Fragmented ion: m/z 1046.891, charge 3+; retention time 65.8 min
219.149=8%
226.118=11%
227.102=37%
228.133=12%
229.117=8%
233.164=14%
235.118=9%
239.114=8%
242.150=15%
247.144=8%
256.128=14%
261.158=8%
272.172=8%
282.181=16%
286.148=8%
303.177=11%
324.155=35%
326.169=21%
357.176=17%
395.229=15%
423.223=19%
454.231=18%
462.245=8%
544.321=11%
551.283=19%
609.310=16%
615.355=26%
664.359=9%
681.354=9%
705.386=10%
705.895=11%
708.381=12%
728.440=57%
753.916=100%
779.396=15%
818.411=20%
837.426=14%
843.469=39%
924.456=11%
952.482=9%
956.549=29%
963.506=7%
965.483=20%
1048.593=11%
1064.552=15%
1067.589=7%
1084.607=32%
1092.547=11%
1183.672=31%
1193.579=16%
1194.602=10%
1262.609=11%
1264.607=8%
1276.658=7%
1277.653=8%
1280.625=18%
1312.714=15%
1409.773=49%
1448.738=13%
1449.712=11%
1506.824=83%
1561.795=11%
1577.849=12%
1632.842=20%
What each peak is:
- y2+, 303.177
- y4+, 544.321
- y5+, 615.355
- y6+, 728.440
- y7+, 843.469
- y8+, 956.549
- y9+, 1084.607
- y10+, 1183.672
- y11+, 1312.714
- y12+, 1409.773
- y12++, 705.386
- y13+, 1506.824
- y13++, 753.916
- y14+, 1577.849
- b3+, 242.150
- b4+, 357.176
- b5+, 454.231
- b7+, 681.354
- b8+, 818.411
- b9+, 965.483
- b10+, 1064.552
- b11+, 1193.579
- b12+, 1280.625
- b15+, 1561.795
- b16+, 1632.842
- y2-NH3+, 286.148
- y9-NH3+, 1067.589
- b12-H2O+, 1262.609
- int. FV-CO, 219.149
- int. PE, 227.102
- int. NL, 228.133
- int. VE, 229.117
- int. FV, 247.144
- int. SPA, 256.128
- int. PAL, 282.181
- int. PPE, 324.155
- int. PEV, 326.169
- int. PPEV, 423.223
- int. PNLH, 462.245
- int. PPEVQ, 551.283
- int. PNLHF, 609.310
- int. PNLHFV, 708.381
Plausible peptides:
#1 LAGDPNLHFVESPALAPPEVQIDIALQQR (confidence 0.50)
#2 LAGDPNLHFVESPALAPPEVQIDLALQQR (confidence 0.50)

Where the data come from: Proteins were cut into peptides with trypsin. The fragments were produced by HCD.